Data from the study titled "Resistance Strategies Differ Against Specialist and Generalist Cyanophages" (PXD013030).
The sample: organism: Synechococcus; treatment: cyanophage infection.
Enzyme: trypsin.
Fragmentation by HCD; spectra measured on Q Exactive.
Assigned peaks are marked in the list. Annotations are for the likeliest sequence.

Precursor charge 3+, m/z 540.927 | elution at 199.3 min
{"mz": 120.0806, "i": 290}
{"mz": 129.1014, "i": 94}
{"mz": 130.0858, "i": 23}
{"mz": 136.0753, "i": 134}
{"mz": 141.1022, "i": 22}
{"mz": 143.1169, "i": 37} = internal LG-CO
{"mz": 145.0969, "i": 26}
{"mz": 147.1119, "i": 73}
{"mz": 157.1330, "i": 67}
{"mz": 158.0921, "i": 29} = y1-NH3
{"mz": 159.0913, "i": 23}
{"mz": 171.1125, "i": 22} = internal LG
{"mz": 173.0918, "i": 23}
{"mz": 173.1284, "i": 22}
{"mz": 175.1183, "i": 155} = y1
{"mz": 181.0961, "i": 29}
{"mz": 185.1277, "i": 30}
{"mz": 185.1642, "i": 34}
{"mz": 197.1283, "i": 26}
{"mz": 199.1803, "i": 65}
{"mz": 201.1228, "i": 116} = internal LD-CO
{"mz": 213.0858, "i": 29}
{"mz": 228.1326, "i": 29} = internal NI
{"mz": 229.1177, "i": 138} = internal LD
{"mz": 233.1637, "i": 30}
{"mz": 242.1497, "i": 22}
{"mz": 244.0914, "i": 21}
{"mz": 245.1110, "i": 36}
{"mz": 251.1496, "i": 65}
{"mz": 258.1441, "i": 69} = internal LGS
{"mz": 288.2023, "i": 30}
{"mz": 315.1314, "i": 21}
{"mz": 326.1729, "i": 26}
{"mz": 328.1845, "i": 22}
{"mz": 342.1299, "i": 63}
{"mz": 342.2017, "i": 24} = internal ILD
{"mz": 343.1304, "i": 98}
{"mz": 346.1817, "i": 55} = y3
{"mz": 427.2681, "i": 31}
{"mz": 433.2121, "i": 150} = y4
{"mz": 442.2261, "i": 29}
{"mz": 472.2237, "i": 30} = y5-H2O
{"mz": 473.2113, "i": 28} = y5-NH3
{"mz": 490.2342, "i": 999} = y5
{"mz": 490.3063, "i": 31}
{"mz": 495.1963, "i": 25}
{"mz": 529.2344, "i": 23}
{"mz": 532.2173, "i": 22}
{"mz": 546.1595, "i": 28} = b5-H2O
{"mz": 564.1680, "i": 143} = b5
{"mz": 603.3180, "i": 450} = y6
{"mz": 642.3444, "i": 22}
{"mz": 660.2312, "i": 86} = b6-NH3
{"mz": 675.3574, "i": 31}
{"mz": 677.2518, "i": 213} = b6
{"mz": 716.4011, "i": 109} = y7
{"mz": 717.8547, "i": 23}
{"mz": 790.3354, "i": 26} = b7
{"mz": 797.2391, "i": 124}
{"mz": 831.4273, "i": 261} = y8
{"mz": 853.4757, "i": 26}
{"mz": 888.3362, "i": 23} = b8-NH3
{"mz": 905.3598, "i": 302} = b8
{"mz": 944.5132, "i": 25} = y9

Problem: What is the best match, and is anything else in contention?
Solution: C(+57.02)DSSNILDILGSGNR
Estimated confidence: 99%

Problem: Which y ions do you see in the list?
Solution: y1, y3, y4, y5, y6, y7, y8 and y9.

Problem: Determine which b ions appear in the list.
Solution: b5, b6, b7 and b8.

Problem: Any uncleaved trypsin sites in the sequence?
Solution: No.